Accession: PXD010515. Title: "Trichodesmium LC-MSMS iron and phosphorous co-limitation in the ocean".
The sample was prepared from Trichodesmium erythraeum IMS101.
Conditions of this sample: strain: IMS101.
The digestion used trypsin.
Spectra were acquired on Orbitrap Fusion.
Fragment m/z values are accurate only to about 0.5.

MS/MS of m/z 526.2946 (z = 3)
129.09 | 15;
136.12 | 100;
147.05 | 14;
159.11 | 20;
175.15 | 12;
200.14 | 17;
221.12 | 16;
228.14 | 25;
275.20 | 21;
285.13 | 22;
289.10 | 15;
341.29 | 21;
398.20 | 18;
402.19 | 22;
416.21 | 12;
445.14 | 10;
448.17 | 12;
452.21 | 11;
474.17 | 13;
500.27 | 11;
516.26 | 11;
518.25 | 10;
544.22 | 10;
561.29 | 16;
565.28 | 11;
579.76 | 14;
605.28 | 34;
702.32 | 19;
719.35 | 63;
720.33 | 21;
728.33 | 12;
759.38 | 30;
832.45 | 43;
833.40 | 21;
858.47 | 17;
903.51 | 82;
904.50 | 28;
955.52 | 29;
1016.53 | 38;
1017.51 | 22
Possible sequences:
  YGLNLLAINSQDKK, 99%
Modified residues: none | Calculated mass: 1575.8621 Da | Precursor error: -0.1 ppm | Matched intensity: 70% | Bonds covered: 10 of 13 | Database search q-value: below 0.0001 | Species: Trichodesmium erythraeum | Observed mass: 1575.862 Da | Residues the ladder does not order: Y1-G2, L3-N4, Q11-D12
Peak assignments:
129.09  y(1)-18
136.12  imm Y
147.05  y(1)
221.12  b(2)
275.20  y(2)
448.17  b(4)
452.21  y(8)^2
518.25  y(4)
544.22  b(5)-17
561.29  b(5)
565.28  y(10)^2
605.28  y(5)
702.32  y(6)-17
719.35  y(6)
720.33  y(6) 13C
832.45  y(7)
833.40  y(7) 13C
858.47  b(8)
903.51  y(8)
904.50  y(8) 13C
955.52  b(9)-17
1016.53  y(9)
1017.51  y(9) 13C